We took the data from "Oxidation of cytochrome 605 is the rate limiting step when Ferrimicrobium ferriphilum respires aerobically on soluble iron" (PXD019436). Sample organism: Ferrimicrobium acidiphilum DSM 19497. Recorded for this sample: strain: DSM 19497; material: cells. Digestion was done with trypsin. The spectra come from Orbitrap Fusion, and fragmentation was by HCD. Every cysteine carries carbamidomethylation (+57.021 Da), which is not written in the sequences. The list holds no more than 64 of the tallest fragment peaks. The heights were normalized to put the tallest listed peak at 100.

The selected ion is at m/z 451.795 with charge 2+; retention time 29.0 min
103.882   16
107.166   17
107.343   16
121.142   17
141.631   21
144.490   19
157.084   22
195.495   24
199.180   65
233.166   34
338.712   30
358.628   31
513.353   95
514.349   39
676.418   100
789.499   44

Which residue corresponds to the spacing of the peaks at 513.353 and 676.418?
The peaks are 163.065 apart, matching tyrosine (Y) with residue mass 163.063.

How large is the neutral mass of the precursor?
901.575 Da, calculated as (m/z − 1.00728) × 2.

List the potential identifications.
ILYPLKR (good, 95%)

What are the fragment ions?
a2 (199.180), y5(2+) (338.712), y4 (513.353), y5 (676.418), y6 (789.499)

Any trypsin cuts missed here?
The chain stayed uncut after K6, which makes 1.

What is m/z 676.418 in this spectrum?
Assignment for m/z 676.418: y5, i.e. the last 5 residues (YPLKR), charge 1+.